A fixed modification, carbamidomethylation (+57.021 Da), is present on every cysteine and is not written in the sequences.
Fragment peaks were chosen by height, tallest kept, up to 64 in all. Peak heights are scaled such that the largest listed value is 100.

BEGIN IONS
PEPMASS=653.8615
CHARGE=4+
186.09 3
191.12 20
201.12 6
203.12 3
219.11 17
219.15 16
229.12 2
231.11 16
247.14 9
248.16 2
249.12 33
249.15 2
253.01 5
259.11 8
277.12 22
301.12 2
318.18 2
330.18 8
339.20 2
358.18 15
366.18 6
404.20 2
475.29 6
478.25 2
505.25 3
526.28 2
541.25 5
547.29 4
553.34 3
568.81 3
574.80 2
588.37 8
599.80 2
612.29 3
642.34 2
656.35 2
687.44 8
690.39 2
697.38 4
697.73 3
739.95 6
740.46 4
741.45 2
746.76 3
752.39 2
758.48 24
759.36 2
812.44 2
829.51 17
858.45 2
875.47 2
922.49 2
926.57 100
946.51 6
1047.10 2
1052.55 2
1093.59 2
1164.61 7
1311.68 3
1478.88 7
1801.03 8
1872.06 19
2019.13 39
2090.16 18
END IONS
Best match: EFVFAFANAHPVKDLPAAVLNLTK
Probability correct: 0.99
Alternatives: nothing close
PTMs: none | Molecular formula: C124H190N30O32 | Calculated monoisotopic mass: 2611.4162 Da | Precursor error: +0.2 ppm | Bond coverage: 13 of 23 | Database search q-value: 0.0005 | Protein: Perilipin (NEMVEDRAFT_v1g237612, A7SZB9) | Residues: 277-300 | Species: Nematostella vectensis | Residues the ladder does not order: E1-F2, V3-F4, N8-H10, P11-L15, N21-L22, T23-K24
Assigned peaks: 248.16 y2; 475.29 y4; 588.37 y5; 687.44 y6; 758.48 y7; 829.51 y8; 926.57 y9; 1478.88 y14; 739.95 y14(2+); 1801.03 y17; 1872.06 y18; 2019.13 y19; 2090.16 y20; 277.12 b2; 740.46 y7-H2O; 741.45 y7-NH3; 259.11 b2-H2O; 358.18 b3-H2O; 505.25 b4-H2O; 249.12 a2; 191.12 int. FA-CO; 201.12 int. DL-CO; 219.11 int. FA; 219.15 int. FV-CO; 229.12 int. DL; 247.14 int. FV; 318.18 int. VFA; 339.20 int. PAAV; 404.20 int. AFAN; 553.34 int. PVKDL

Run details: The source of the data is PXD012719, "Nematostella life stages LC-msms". Sample species: Nematostella vectensis. Proteins were digested with trypsin. Instrument of acquisition: Q Exactive. The software merged each recognised isotope cluster into one peak at charge 1.